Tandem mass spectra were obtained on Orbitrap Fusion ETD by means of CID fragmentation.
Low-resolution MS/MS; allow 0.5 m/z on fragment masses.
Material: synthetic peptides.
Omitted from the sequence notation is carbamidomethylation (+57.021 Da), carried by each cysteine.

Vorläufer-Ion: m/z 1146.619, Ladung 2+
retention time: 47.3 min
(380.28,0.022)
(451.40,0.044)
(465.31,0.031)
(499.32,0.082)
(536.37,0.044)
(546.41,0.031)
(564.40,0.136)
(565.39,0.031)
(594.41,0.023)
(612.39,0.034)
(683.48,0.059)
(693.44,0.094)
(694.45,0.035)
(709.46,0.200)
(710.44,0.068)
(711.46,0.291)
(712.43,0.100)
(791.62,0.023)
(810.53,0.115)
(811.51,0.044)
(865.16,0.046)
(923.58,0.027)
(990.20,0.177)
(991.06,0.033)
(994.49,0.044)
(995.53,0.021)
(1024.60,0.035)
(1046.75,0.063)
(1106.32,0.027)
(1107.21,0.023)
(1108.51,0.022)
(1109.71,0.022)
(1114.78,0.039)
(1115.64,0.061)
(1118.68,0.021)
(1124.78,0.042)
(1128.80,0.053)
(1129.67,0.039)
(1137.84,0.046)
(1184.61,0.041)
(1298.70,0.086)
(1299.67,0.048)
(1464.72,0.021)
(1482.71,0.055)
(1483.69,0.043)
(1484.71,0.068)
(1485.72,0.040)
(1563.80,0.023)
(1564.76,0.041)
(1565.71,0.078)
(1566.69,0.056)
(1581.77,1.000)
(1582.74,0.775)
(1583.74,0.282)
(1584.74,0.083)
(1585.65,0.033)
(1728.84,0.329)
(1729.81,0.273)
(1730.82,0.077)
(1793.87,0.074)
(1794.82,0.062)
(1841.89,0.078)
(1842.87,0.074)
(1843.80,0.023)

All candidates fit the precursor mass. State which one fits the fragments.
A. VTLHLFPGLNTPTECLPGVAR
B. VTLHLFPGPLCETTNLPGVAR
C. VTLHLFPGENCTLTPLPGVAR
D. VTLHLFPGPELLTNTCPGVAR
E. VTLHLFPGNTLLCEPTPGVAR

C - VTLHLFPGENCTLTPLPGVAR.

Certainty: 99%
Marked peaks:
451.40 b4
499.32 y5
536.37 a5
546.41 b5-H2O
564.40 b5
565.39 b5 isotope
594.41 y6-H2O
612.39 y6
683.48 a6
693.44 b6-H2O
694.45 b6-H2O isotope
709.46 y7
710.44 y7 isotope
711.46 b6
712.43 b6 isotope
810.53 y8
811.51 y8 isotope
865.16 y16 2+
923.58 y9
990.20 y18 2+
994.49 b9
995.53 b9 isotope
1024.60 y10
1046.75 y19 2+
1108.51 b10
1184.61 y11
1298.70 y12
1299.67 y12 isotope
1464.72 b13-H2O
1482.71 b13
1483.69 b13 isotope
1484.71 y14
1485.72 y14 isotope
1563.80 y15-H2O
1564.76 y15-NH3
1565.71 b14-H2O
1581.77 y15
1582.74 y15 isotope
1728.84 y16
1729.81 y16 isotope
1793.87 b16
1794.82 b16 isotope
1841.89 y17
1842.87 y17 isotope